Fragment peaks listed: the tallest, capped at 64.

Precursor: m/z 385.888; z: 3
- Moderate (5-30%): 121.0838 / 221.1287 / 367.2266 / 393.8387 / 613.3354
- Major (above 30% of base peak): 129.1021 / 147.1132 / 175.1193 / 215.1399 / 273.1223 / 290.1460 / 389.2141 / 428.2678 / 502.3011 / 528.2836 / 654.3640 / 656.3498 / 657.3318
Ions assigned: 175.1193: y1 +R, 290.1460: y2 +D, 389.2141: y3 +V, 502.3011: y4 +L, 428.2678: b3 +KWL, 654.3640: b5 +PE, 273.1223: y2-NH3, 613.3354: y5-H2O
Hits: {"KWLPELVDR": 0.99}
Chemical formula: C54H86N14O14 | Calculated monoisotopic mass: 1154.6448 Da | Matched intensity: 51% | Species: Mus musculus | Precursor neutral mass: 1154.642 Da | Residues whose order the peaks leave open: K1-L3, P4-E5

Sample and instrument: The sample comes from Mus musculus. The enzyme used for digestion was trypsin. Spectra were acquired by HCD fragmentation; the instrument was Orbitrap Exploris 480.